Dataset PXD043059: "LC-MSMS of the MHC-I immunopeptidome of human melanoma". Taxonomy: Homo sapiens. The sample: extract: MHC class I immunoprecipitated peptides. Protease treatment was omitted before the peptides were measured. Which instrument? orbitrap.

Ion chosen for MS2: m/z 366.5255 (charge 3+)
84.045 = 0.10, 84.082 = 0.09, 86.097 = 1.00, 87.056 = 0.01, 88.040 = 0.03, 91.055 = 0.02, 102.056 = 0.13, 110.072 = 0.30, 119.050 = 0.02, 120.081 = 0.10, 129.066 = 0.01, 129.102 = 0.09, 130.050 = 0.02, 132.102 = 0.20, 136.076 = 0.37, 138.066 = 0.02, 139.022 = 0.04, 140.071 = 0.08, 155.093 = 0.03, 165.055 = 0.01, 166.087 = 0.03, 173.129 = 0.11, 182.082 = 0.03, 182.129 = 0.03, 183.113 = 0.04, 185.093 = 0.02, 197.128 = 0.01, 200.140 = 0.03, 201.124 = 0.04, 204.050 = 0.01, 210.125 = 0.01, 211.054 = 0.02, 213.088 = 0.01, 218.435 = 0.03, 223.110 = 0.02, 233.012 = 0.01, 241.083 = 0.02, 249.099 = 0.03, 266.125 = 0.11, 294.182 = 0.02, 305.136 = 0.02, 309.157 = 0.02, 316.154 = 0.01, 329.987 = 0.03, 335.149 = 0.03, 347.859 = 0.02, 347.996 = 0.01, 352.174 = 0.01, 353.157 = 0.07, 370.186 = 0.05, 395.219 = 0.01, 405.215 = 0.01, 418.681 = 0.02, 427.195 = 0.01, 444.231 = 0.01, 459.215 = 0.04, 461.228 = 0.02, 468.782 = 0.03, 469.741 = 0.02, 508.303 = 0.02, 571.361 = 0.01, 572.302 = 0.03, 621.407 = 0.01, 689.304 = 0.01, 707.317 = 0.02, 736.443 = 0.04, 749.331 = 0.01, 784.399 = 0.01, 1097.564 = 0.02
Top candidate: HQSKEENLI [highly likely]
Modifications: none; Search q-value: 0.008; Observed mass: 1096.555 Da
Peak identities:
- 86.097: immonium L/I
- 110.072: immonium H
- 132.102: y1+
- 102.056: immonium E
- 266.125: b2+
- 84.045: immonium E-H2O
- 84.082: immonium K-NH3
- 353.157: b3+
- 249.099: b2-NH3+
- 335.149: b3-H2O+
- 1097.564: prec+
- 418.681: b7-NH3++
- 87.056: immonium N
- 427.195: b7++